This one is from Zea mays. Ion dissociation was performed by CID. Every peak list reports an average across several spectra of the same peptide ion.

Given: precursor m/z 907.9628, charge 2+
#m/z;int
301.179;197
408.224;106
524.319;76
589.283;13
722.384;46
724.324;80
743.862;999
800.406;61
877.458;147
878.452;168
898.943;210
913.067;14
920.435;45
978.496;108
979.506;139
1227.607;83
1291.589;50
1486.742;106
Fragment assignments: 524.319 (y4) | 877.458 (y7 +HTD) | 978.496 (y8 +T) | 1486.742 (y12) | 743.862 (y12++) | 800.406 (y13++ +L) | 589.283 (b6) | 1291.589 (b12) | 722.384 (y6-H2O) | 408.224 (b5-H2O) | 920.435 (b9-H2O) | 898.943 (precursor-H2O++)
Putative IDs:
#1 GASLPYFTTHTDLVHR 0.90
Chemical formula: C82H123N23O24 | Intensity explained: 74% | Order taken from the database: G1-S3, P5-Y6, F7-T8, H10-D12, L13-R16